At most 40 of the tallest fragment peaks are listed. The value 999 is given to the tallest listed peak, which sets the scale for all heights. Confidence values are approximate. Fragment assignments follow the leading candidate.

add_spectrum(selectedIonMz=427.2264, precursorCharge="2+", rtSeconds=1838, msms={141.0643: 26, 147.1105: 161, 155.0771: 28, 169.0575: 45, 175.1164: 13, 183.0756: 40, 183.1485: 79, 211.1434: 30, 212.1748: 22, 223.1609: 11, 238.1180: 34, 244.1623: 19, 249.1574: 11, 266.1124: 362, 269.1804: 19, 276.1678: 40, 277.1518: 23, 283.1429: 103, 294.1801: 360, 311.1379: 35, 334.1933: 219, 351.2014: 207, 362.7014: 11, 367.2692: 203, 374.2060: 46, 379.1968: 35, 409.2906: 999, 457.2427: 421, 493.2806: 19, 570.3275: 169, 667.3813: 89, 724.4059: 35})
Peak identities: 147.11: y1 +K, 294.18: y2 +F, 457.24: y3 +Y, 570.33: y4 +L, 667.38: y5 +P, 334.19: y5^2+, 724.41: y6 +G, 362.70: y6^2+, 276.17: y2-H2O, 277.15: y2-NH3, 169.06: b2-H2O, 266.11: b3-H2O, 379.20: b4-H2O, 183.15: PL-CO internal, 211.14: PL internal, 283.14: YF-CO internal, 311.14: YF internal, 374.21: PLY internal
Sequence: EGPLYFK (confidence 99%)
Molecular formula: C42H60N8O11; Calculated monoisotopic mass: 852.4382 Da; Share of listed intensity explained: 58%; Bond coverage: 6 of 6; Order not fixed by the main ion series: none

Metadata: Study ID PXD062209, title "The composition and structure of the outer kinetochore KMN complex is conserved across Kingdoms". The sample was sourced from Arabidopsis thaliana. Enzyme used for proteolysis: trypsin. Measurements were performed with Q Exactive as the instrument.